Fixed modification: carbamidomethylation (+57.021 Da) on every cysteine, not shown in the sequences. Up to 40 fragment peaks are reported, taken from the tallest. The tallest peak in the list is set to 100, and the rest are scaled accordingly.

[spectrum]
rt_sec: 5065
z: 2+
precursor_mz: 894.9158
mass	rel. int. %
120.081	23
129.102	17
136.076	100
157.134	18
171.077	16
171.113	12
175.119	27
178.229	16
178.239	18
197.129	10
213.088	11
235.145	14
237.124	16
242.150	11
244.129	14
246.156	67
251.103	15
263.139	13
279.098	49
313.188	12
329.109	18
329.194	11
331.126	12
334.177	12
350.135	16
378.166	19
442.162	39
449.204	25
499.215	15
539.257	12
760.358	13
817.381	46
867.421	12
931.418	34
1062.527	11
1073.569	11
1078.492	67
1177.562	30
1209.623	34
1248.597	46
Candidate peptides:
- YDYVAVFNGGEVNDAR (0.99)
Mods: none; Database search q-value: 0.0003; Protein: Procollagen C-endopeptidase enhancer 2 (PCOLCE2, Q9UKZ9); Residues whose order the peaks leave open: Y1-D2, G10-D14
Fragment assignments:
136.076	Y immonium
1078.492	y10
246.156	y2
279.098	b2
817.381	y8
1248.597	y12
442.162	b3
931.418	y9
1177.562	y11
175.119	y1
449.204	internal DYVA
120.081	F immonium
378.166	internal DYV
251.103	a2
235.145	internal YV-CO
760.358	y7
263.139	internal YV
171.113	internal VA
334.177	internal YVA

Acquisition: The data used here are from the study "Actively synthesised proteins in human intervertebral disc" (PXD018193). The sample material stems from Homo sapiens. Conditions of this sample: material: nucleus pulposus; treatment: ex vivo explant culture with heavy arginine and lysine in hypoxia (1% oxygen); time: 7 days; medium: arginine- and lysine-free alpha-MEM with 10% dialysed FBS, Arg6 and Lys4. The sample was digested using trypsin. The instrument in this experiment was Orbitrap Fusion Lumos; ions were fragmented by HCD.